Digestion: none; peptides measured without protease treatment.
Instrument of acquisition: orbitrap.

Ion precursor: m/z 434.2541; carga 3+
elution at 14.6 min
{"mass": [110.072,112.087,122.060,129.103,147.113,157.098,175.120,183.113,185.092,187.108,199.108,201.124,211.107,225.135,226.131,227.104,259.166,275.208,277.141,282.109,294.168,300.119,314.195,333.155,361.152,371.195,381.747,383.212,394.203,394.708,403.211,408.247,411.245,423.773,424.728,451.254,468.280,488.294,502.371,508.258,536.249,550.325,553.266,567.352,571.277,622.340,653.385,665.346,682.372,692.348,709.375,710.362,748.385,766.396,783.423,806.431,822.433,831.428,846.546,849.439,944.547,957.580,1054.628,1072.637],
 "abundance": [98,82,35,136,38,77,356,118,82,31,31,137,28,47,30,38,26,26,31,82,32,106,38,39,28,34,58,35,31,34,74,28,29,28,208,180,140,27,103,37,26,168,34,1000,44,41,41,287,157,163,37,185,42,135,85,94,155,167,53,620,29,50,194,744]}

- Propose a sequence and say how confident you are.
  EVPETKDVKKK
Match confidence: high

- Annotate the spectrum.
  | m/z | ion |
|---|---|
| 129.10 | y1-H2O |
| 147.11 | y1 |
| 201.12 | a2 |
| 211.11 | b2-H2O |
| 275.21 | y2 |
| 423.77 | y7²⁺ |
| 488.29 | y8²⁺ |
| 502.37 | y4 |
| 846.55 | y7 |
| 957.58 | y8-H2O |
| 1054.63 | y9-H2O |
| 1072.64 | y9 |